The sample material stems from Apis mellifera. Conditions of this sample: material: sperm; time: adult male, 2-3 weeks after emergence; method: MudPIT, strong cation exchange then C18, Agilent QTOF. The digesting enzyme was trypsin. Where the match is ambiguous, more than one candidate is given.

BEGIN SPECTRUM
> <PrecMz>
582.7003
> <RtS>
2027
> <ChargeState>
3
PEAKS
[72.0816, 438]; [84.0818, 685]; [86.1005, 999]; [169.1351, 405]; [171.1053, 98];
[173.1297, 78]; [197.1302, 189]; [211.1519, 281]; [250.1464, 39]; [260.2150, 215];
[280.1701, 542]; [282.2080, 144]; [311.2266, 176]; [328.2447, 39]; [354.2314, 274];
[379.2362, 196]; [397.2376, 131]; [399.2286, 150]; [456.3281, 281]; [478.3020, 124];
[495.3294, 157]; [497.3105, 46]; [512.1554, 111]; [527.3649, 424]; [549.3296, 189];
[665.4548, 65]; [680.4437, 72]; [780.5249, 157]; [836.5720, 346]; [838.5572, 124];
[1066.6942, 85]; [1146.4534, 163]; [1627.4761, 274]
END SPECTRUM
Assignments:
* 456.33 = y4
* 527.36 = y5 +A
* 836.57 = y8 +PVI
* 1066.69 = y10 +VM
* 680.44 = b7
* 72.08 = V immonium
* 84.08 = K-NH3 immonium
* 86.10 = L/I immonium
Candidate sequences:
1) LGIPVTVVMPVIAPVIK (90%)
Modified residues: none
Theoretical neutral mass: 1745.0889 Da
Precursor error: -5.6 ppm
Share of listed intensity explained: 43%
Cleavages seen: 4 of 16
Species: Apis mellifera
Order taken from the database: L1-V7, V8-M9, P10-I12, P14-K17